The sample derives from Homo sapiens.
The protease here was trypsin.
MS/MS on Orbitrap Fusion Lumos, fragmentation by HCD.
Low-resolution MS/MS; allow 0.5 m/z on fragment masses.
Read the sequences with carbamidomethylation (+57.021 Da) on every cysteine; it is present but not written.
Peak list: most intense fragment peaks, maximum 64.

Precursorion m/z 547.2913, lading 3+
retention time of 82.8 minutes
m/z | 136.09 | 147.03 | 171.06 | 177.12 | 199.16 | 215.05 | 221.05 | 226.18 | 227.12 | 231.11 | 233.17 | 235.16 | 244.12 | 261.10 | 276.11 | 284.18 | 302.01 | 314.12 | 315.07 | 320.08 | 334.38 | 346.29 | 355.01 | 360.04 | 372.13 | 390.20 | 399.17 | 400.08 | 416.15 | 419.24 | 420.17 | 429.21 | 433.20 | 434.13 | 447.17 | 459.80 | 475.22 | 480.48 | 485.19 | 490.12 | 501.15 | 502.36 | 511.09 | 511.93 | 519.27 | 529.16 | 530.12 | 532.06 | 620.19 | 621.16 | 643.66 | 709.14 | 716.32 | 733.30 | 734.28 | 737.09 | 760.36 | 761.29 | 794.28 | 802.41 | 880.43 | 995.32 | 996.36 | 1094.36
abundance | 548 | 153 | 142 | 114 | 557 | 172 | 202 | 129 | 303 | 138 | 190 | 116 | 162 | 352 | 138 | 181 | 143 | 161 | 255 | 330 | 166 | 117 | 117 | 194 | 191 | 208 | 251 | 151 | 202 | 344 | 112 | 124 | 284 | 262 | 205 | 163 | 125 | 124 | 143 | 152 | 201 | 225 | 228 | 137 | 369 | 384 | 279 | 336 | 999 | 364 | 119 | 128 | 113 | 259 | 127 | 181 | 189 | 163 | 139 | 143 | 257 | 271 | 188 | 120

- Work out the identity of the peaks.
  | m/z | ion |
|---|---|
| 147.03 | y1 |
| 261.10 | y2 |
| 390.20 | y3 |
| 519.27 | y4 |
| 620.19 | y5 |
| 733.30 | y6 |
| 880.43 | y7 |
| 227.12 | b2 |
| 284.18 | b3 |
| 447.17 | b4 |
| 760.36 | b7 |
| 511.09 | b9++ |
| 244.12 | y2-NH3 |
| 501.15 | y4-H2O |
| 716.32 | y6-NH3 |
| 429.21 | b4-H2O |
| 199.16 | a2 |
| 419.24 | a4 |
| 136.09 | Y immonium |
| 621.16 | y5 13C |
| 734.28 | y6 13C |

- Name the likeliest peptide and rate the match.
  1. IIGYVVDFLTEENK - almost certain

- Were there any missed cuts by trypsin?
  Count: 0.

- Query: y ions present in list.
  y1, y2, y3, y4, y5, y6 and y7.